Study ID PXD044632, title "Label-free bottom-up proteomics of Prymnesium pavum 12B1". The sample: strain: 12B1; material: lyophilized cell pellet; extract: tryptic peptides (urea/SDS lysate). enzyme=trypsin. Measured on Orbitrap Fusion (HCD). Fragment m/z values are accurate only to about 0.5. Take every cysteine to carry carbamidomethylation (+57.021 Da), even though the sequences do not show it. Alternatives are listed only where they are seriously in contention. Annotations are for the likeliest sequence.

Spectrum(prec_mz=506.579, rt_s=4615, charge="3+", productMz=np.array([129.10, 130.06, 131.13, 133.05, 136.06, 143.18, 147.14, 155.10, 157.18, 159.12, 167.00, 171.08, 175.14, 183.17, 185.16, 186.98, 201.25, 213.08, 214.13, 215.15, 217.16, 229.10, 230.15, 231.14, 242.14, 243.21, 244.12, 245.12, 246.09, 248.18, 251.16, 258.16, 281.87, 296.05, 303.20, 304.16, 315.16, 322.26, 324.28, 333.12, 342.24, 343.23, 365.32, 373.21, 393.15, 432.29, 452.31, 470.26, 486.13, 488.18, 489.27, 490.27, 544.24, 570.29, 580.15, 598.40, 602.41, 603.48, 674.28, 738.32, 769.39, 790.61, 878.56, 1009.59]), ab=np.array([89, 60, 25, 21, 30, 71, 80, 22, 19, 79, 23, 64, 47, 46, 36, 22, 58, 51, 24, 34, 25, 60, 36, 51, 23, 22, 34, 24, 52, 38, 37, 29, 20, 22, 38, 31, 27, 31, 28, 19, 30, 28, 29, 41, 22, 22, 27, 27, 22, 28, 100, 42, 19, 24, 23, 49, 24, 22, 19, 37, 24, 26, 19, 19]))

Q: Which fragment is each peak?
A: y1 147.14, y2 246.09, y3 303.20, y4 432.29, y5 489.27, y6 602.41, y9^2 488.18, b2 229.10, b3 342.24, b5 544.24, y1-H2O 129.10, b3-H2O 324.28, y5 iso1 490.27

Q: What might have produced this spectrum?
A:
- EVIMAPDCIGEGVK, secure, 99%